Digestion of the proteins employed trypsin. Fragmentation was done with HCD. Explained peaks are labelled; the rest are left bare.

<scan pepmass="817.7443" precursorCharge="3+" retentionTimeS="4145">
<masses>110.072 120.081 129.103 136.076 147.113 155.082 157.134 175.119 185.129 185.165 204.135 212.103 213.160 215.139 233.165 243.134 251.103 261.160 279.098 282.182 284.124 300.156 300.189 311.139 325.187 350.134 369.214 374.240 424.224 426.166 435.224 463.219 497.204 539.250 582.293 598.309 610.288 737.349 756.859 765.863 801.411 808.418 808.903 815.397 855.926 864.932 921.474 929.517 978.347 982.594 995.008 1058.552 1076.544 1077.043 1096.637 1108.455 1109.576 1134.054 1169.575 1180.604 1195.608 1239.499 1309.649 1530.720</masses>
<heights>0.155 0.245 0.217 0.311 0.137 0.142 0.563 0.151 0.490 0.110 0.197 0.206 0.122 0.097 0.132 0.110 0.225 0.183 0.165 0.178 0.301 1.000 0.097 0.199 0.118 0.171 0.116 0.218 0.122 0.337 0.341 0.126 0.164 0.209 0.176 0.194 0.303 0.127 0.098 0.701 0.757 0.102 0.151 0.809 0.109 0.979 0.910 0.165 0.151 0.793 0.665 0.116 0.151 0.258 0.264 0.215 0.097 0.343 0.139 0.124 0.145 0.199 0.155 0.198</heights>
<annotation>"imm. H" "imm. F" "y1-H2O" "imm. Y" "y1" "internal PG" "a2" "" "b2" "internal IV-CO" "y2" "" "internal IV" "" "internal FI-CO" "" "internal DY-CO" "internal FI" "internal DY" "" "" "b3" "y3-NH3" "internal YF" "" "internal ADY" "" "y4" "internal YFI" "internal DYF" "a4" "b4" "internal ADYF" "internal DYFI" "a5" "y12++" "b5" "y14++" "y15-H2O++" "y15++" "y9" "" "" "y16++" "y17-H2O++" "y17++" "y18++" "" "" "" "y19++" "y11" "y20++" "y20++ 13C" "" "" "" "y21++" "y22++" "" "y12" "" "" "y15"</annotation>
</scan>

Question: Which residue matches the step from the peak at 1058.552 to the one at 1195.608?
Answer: The residue mass of histidine (H) is 137.059, which matches the gap of 137.056.

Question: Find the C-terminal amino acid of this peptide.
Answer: Lysine (K)

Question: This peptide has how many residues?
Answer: A total of 23 residues.

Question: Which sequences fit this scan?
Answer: LADYFIVVGYDHEKPGSGEGLGK
How sure: 0.99
Next best: none close

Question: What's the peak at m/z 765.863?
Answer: The ion at m/z 765.863 is y15++, corresponding to the last 15 residues (GYDHEKPGSGEGLGK), charge 2+.